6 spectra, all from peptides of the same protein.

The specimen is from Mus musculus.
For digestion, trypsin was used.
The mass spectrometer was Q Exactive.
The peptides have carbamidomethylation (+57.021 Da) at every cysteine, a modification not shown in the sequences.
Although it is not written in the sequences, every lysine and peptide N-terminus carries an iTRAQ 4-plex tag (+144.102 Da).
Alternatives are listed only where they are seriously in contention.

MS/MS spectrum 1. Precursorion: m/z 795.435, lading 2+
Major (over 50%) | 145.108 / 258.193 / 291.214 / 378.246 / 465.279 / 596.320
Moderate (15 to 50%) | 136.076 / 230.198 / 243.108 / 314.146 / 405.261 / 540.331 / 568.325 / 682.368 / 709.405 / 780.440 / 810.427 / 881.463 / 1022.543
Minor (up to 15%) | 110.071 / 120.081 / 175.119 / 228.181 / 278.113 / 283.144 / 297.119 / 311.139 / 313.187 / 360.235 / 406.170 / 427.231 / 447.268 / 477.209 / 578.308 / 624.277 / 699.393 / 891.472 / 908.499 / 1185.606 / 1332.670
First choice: IFYNQAIMSSK - 0.99
Fragment matches:
120.08	immonium F
136.08	immonium Y
145.11	tag ion
230.20	a1
243.11	int NQ
258.19	b1
278.11	int YN
283.14	int FY-CO
291.21	y1
311.14	int FY
313.19	int QAI
314.15	int NQA
360.24	y2-H2O
378.25	y2
405.26	b2
406.17	int YNQ
427.23	int NQAI
447.27	y3-H2O
465.28	y3
477.21	int YNQA
540.33	a3
568.33	b3
578.31	y4-H2O
596.32	y4
682.37	b4
709.41	y5
780.44	y6
810.43	b5
881.46	b6
891.47	y7-NH3
908.50	y7
1022.54	y8
1185.61	y9
1332.67	y10

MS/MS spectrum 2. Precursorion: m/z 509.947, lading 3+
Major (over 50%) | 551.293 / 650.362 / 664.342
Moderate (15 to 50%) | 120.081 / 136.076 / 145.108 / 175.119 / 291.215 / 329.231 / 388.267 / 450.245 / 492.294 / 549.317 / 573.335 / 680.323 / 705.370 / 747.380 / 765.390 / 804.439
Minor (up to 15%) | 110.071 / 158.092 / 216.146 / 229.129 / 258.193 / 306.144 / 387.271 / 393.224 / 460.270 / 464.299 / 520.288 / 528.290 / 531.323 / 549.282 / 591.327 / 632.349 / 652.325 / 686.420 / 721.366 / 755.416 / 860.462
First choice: ALYGDTLVTGFAR - 0.99
Fragment matches:
120.08	immonium F
136.08	immonium Y
145.11	tag ion
158.09	y1-NH3
175.12	y1
216.15	b1
229.13	y2-NH3
306.14	int TGF
329.23	b2
393.22	y3
450.25	y4
464.30	a3
492.29	b3
549.32	b4
551.29	y5
632.35	y6-H2O
650.36	y6
664.34	b5
747.38	b6-H2O
765.39	b6
860.46	b7-H2O

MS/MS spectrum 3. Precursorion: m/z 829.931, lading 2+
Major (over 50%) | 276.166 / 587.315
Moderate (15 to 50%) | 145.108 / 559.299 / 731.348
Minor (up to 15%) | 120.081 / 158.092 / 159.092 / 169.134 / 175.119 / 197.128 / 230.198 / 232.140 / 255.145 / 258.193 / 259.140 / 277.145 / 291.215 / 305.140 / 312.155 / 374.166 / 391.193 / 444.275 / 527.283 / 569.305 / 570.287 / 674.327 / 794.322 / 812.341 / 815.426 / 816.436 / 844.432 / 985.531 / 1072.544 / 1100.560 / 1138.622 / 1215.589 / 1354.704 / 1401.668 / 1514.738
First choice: LWDDGIIDPVDTR - 0.99
Fragment matches:
145.11	tag ion
158.09	y1-NH3
159.09	immonium W
169.13	int PV-CO
175.12	y1
197.13	int PV
230.20	a1
258.19	b1
259.14	y2-NH3
276.17	y2
312.16	int DPV
374.17	y3-NH3
391.19	y3
444.28	b2
559.30	b3
569.31	y5-H2O
570.29	y5-NH3
587.32	y5
674.33	b4
731.35	b5
815.43	y7
816.44	a6
844.43	b6
985.53	y9
1072.54	b8
1100.56	y10
1215.59	y11
1401.67	y12

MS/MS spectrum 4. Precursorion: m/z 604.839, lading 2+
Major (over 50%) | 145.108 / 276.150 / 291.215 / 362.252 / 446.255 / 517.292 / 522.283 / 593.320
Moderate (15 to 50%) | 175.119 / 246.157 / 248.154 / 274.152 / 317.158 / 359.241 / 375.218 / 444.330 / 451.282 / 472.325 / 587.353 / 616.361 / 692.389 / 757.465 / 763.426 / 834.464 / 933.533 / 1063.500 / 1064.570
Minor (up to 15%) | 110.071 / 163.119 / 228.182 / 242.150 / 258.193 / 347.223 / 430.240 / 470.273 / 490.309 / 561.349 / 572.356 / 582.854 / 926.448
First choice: MVAAVACAK - 0.99
Fragment matches:
145.11	tag ion
242.15	int VAA
248.15	a1
276.15	b1
291.22	y1
347.22	a2
362.25	y2
375.22	b2
446.26	b3
517.29	b4
522.28	y3
593.32	y4
616.36	b5
692.39	y5
763.43	y6
834.46	y7
933.53	y8

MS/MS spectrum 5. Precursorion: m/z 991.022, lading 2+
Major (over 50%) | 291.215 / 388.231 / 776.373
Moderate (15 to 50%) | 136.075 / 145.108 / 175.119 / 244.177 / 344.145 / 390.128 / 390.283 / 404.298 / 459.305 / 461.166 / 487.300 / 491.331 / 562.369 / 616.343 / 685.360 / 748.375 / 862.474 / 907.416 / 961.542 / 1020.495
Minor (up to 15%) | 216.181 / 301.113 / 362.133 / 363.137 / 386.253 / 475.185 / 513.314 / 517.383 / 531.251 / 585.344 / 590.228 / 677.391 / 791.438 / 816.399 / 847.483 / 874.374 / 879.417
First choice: VSGVECMIVANDATVK - 0.99
Fragment matches:
145.11	tag ion
216.18	a1
244.18	b1
291.22	y1
301.11	int AND
388.23	b3
390.28	y2
459.31	a4
487.30	b4
491.33	y3
562.37	y4
616.34	b5
677.39	y5
748.38	a6
776.37	b6
791.44	y6
862.47	y7
879.42	a7
907.42	b7
961.54	y8
1020.50	b8

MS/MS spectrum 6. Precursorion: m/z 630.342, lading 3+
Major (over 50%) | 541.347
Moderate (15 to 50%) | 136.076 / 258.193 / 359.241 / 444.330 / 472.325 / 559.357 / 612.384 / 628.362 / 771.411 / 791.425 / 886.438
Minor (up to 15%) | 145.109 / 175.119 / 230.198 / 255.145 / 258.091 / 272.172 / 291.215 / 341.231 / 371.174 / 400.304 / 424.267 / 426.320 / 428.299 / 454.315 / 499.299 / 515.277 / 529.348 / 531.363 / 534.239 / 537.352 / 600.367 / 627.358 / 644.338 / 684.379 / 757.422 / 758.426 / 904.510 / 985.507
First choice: LPCIYLVDSGGANLPR - 0.99
Fragment matches:
136.08	immonium Y
145.11	tag ion
175.12	y1
230.20	a1
255.15	y2-NH3
258.19	b1
272.17	y2
371.17	int PCI
499.30	y4
515.28	b3
534.24	int PCIY
600.37	a4
627.36	y6
628.36	b4
684.38	y7
771.41	y8
791.43	b5
886.44	y9
904.51	b6
985.51	y10

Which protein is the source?
Methylcrotonoyl-CoA carboxylase beta chain, mitochondrial (Mccc2, Q3ULD5).

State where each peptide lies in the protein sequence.
VSGVECMIVANDATVK (126-141), LPCIYLVDSGGANLPR (165-180), IFYNQAIMSSK (194-204), ALYGDTLVTGFAR (349-361), MVAAVACAK (425-433), LWDDGIIDPVDTR (526-538).

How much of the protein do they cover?
Coverage = 78/563 residues = 14%.